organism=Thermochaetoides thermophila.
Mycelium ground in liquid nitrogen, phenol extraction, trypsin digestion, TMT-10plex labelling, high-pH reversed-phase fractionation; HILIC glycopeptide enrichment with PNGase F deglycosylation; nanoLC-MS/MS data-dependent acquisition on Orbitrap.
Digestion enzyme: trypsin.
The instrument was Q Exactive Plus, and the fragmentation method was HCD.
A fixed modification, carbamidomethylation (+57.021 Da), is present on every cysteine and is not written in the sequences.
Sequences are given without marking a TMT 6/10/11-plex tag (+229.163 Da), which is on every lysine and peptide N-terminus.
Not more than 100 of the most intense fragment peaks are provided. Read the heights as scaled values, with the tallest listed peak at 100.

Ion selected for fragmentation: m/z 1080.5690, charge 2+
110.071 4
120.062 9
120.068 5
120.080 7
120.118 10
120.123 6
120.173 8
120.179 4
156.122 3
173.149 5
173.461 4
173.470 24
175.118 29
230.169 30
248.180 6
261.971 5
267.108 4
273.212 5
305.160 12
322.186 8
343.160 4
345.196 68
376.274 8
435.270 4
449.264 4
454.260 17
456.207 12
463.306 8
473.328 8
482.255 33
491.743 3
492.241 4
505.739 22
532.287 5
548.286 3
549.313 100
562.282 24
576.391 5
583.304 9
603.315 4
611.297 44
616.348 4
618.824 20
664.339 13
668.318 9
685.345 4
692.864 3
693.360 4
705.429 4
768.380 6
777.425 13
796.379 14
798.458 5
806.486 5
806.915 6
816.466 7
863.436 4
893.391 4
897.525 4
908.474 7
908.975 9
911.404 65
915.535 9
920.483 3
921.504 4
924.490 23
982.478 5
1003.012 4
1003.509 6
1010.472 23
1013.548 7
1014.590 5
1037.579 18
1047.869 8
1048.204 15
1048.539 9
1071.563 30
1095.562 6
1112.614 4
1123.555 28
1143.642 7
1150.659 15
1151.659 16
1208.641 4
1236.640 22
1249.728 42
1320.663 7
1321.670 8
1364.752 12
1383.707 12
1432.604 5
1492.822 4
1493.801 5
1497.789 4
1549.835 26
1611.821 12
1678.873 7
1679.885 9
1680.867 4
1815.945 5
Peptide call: DHEGQDVLLFIDNIFR, probability 99%
Modifications: only the fixed ones
Formula: C95[13C]4H151N24[15N]O29
Mass error: +0.9 ppm
Matched intensity: 73%
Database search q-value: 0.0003
Stretches of unproven order: none
Peak identities: 175.118: y1; 322.186: y2; 435.270: y3; 549.313: y4; 664.339: y5; 777.425: y6; 924.490: y7; 1037.579: y8; 1150.659: y9; 1249.728: y10; 1364.752: y11; 1492.822: y12; 1549.835: y13; 1678.873: y14; 1815.945: y15; 908.474: y15^2; 345.196: b1; 482.255: b2; 611.297: b3; 668.318: b4; 796.379: b5; 911.404: b6; 1010.472: b7; 1123.555: b8; 562.282: b8^2; 1236.640: b9; 618.824: b9^2; 1383.707: b10; 1611.821: b12; 863.436: b13^2; 305.160: y2-NH3; 532.287: y4-NH3; 893.391: b6-H2O; 454.260: a2; 583.304: a3; 768.380: a5; 982.478: a7; 1095.562: a8; 1208.641: a9; 1071.563: precursor-H2O^2; 267.108: internal HE; 343.160: internal QDV; 110.071: immonium H; 120.080: immonium F; 230.169: tag ion; 908.975: y15^2 M+1; 1151.659: y9 M+1; 1679.885: y14 M+1